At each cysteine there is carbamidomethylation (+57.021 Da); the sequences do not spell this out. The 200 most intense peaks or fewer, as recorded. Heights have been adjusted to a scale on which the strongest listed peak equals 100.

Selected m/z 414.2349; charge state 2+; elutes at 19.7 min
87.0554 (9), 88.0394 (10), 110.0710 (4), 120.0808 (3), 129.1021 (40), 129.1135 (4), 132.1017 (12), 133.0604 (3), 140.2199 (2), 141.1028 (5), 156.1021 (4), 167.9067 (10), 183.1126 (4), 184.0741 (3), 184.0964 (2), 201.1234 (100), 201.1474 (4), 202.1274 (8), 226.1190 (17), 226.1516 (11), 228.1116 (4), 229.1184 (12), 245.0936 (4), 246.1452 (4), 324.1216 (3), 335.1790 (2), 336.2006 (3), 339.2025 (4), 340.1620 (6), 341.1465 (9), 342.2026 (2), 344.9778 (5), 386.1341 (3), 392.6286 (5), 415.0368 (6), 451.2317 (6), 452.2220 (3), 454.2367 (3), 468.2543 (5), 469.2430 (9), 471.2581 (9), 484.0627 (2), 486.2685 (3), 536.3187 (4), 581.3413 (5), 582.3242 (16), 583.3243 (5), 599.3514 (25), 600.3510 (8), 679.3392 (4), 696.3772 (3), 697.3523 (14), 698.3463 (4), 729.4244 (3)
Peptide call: DIKPQNL [0.90]
Modifications: none | Formula: C36H62N10O12 | Matched intensity: 55% | Specificity: one end was not made by the enzyme | Residues the ladder does not order: D1-I2, P4-Q5
Assigned peaks:
201.1234	a2
599.3514	y5
226.1190	internal PQ
582.3242	b5
132.1017	y1
229.1184	b2
88.0394	a1
87.0554	imm(N)
471.2581	y4
202.1274	a2 13C
600.3510	y5 13C
340.1620	internal PQN
468.2543	internal KPQN
583.3243	b5 13C
246.1452	y2
339.2025	b3-H2O
679.3392	b6-NH3

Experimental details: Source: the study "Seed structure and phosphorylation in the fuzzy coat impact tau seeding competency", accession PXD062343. The sample was prepared from Homo sapiens. The protease here was trypsin. Acquisition: HCD on Orbitrap Exploris 480.